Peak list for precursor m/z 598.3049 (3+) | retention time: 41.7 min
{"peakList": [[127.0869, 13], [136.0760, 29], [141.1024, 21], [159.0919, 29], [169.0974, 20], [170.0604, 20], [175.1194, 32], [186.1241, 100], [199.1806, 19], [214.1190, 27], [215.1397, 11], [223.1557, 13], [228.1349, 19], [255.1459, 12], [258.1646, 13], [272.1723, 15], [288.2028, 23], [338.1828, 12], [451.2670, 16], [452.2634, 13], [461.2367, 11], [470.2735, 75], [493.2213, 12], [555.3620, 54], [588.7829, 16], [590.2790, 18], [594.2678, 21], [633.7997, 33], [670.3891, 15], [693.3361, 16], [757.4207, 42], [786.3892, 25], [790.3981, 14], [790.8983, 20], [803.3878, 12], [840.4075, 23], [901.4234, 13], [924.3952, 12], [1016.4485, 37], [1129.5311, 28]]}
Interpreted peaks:
175.1194 → y(1)
186.1241 → a(2)
214.1190 → b(2)
215.1397 → LT internal
255.1459 → y(2)-17
272.1723 → y(2)
338.1828 → TVH internal
451.2670 → LTVH internal
452.2634 → y(4)-18
470.2735 → y(4)
633.7997 → y(11)^2
786.3892 → y(7)
790.3981 → y(14)^2
790.8983 → y(14)^2 M+1
901.4234 → y(8)
1016.4485 → y(9)
1129.5311 → y(10)
Candidates:
* NVLTVHIDDGMQPTPR | 99%
Mods: none
Calculated mass: 1791.8938 Da
Mass error: -0.5 ppm
Explained intensity: 51%
Bond coverage: 9 of 15
Residues whose order the peaks leave open: N1-V2, L3-V5, G10-Q12, P13-T14

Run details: The enzyme used for digestion was trypsin. The spectra were recorded with HCD fragmentation.